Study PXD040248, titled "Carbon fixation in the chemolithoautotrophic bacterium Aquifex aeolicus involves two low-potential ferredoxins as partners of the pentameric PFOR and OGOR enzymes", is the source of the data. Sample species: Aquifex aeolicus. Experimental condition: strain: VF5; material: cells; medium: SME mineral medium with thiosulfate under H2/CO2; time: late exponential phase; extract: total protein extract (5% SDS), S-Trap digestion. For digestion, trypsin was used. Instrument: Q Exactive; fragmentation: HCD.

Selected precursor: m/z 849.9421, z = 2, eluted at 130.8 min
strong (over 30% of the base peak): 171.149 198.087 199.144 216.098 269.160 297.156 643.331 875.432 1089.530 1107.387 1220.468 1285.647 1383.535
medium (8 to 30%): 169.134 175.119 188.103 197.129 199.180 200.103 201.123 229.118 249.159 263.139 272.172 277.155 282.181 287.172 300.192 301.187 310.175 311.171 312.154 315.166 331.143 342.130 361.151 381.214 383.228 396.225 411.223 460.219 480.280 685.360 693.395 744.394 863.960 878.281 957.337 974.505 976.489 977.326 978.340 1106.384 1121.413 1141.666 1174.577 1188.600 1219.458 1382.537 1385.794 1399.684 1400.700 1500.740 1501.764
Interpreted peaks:
310.175 y2
381.214 y3
480.280 y4
744.394 y6
875.432 y7
974.505 y8
1089.530 y9
1188.600 y10
1285.647 y11
643.331 y11 2+
1399.684 y12
1500.740 y13
199.144 b2
300.192 b3
282.181 b3-H2O
396.225 b4-H2O
171.149 a2
297.156 internal-VTN-H2O
311.171 internal-NPV
312.154 internal-PVD
315.166 internal-VTN
411.223 internal-PVDV
1400.700 y12 isotope
Ranked matches:
* VVTNPVDVMTYVAYK, probability 0.99
Molecular formula: C78H123N17O23S
Source protein: Malate dehydrogenase 1 (mdh1, O67655)
Protein positions: 132-146
Organism: Aquifex aeolicus
Cleavage: one end was not made by the enzyme
Order taken from the database: T10-Y11, Y14-K15